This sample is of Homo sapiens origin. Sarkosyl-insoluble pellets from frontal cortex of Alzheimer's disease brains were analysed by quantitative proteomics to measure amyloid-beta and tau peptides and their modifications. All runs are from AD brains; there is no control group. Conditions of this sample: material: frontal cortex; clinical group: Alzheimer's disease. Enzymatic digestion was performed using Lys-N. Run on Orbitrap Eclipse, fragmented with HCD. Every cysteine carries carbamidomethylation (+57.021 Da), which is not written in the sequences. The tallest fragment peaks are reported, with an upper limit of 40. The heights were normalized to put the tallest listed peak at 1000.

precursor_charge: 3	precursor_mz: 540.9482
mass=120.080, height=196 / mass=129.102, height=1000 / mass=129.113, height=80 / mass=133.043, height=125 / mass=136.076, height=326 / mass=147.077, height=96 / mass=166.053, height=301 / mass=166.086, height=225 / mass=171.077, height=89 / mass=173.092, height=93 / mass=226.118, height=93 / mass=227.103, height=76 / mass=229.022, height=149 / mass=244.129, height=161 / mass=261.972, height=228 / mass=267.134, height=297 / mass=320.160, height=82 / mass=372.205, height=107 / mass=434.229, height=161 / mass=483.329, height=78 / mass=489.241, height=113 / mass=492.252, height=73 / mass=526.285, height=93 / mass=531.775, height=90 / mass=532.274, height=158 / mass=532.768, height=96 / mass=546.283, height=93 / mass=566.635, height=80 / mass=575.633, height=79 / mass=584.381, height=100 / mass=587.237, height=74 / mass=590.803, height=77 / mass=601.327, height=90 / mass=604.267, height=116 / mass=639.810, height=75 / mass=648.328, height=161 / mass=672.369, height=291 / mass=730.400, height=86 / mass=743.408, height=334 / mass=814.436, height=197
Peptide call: KLAAVTYNGVDNNKN - fairly high
Chemical formula: C69H113N21O24
Intensity explained: 16%
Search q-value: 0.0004
Protein's organism: Homo sapiens
Identified fragments: 136.076 Imm-Y | 244.129 y(2)-NH3 | 604.267 y(5) | 489.241 y(4) | 584.381 b(6) | 730.400 b(7)-NH3 | 483.329 b(5) | 587.237 y(5)-NH3